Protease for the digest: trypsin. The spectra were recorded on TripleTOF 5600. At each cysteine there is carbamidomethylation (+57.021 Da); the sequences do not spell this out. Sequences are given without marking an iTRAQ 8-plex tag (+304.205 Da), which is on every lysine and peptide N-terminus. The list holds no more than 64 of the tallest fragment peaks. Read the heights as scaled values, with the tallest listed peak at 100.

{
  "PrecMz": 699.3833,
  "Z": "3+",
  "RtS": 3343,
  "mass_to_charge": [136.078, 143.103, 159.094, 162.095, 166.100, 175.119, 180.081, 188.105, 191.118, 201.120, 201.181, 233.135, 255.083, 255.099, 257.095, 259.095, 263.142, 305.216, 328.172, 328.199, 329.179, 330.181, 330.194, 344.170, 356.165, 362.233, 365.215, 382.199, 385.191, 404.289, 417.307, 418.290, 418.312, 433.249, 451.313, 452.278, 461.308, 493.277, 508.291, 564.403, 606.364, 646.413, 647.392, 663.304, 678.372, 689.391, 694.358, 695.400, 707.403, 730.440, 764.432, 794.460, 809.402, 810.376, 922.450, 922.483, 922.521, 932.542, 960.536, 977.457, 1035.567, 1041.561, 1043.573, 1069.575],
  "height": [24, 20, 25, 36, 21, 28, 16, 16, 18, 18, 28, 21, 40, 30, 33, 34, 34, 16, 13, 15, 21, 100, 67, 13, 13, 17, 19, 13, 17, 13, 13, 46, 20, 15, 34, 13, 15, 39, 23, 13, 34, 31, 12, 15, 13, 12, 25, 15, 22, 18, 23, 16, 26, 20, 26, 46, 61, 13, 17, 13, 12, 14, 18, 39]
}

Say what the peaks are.
159.094 is imm(W) | 175.119 is y1 | 305.216 is intact tag | 362.233 is b1 | 493.277 is b2 | 508.291 is y4 | 606.364 is b3 | 689.391 is b4-H2O | 694.358 is y5 | 707.403 is b4 | 764.432 is b5 | 809.402 is y6 | 922.483 is y7 | 960.536 is b7 | 1035.567 is y8 | 1043.573 is b8-H2O

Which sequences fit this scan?
GMLTGPVTILN(+0.98)WSFVR (confident)

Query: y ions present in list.
y1, y4, y5, y6, y7 and y8.

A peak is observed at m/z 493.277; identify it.
Ion: b2. m/z: 493.277. Corresponds to the first 2 residues (GM), charge 1+.